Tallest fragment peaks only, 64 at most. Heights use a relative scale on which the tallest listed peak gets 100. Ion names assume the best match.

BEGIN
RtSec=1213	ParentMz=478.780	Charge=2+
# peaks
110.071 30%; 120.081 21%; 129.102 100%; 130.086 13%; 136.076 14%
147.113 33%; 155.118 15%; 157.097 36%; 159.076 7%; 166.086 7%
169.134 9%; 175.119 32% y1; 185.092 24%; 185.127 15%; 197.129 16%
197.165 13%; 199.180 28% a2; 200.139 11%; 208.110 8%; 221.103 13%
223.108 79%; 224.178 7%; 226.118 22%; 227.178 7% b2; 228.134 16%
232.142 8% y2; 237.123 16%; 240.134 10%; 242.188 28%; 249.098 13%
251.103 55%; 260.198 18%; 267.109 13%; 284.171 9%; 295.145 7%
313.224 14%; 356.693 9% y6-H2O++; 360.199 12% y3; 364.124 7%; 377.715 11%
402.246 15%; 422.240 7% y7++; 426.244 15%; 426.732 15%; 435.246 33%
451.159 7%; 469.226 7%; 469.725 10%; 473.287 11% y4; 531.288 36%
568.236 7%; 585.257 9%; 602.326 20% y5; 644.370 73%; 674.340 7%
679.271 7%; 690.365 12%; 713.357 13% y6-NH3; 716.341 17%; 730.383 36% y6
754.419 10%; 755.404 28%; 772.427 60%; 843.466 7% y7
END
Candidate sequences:
#1 LLQEIQGR (prob. 0.99)
Elemental formula: C41H73N13O13
Calculated monoisotopic mass: 955.5451 Da
Intensity explained: 15%
Backbone bonds with an ion: 7 of 7
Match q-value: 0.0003
From protein: Envoplakin (EVPL, E1B9N6)

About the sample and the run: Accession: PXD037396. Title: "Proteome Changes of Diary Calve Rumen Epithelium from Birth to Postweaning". The sample analysed here came from Bos taurus. Protease used: trypsin. Which instrument and fragmentation? Q Exactive HF and HCD.